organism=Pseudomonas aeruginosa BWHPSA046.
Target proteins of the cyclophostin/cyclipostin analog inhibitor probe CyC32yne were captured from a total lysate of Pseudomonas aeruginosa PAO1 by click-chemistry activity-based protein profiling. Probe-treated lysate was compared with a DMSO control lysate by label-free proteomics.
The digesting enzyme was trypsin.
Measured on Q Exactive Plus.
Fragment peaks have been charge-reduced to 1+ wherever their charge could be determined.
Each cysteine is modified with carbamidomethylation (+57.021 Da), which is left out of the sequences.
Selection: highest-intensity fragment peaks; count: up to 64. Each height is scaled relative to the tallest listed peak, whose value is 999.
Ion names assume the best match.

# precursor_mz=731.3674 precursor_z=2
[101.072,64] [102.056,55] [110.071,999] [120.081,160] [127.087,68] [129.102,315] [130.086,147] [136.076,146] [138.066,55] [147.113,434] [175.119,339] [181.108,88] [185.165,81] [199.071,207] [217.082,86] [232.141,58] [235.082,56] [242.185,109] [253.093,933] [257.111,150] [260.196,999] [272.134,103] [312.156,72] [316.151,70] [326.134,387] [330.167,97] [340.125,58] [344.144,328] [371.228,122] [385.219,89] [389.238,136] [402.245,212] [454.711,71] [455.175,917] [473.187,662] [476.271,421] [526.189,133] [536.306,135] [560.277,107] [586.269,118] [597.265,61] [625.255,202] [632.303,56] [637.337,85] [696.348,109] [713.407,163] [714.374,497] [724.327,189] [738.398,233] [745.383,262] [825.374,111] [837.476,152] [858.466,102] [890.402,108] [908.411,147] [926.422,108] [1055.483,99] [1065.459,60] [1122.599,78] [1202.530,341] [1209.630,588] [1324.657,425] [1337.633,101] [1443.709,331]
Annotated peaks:
ion	m/z
y1 +K	147.113
y2 +L	260.196
y3 +E	389.238
y4 +F	536.306
y6 +TT	738.398
y7 +V	837.476
y10 +GEV	1122.599
y11 +S	1209.630
y12 +D	1324.657
b2 +HD	253.093
b3 +S	340.125
b5 +GE	526.189
b6 +V	625.255
b7 +V	724.327
b8 +T	825.374
b9 +T	926.422
b11 +FE	1202.530
y1-H2O	129.102
y1-NH3	130.086
y2-H2O	242.185
y3-H2O	371.228
b2-H2O	235.082
b9-H2O	908.411
b9-H2O++	454.711
b10-H2O	1055.483
a6	597.265
imm. E	102.056
imm. H	110.071
imm. F	120.081
Candidate: HDSGEVVTTFELK
Estimated probability: 99%
Modified residues: none | Chemical formula: C64H100N16O23 | Mass error: +3.8 ppm | Intensity explained: 53% | Bond coverage: 11 of 12 | Taxon: Pseudomonas aeruginosa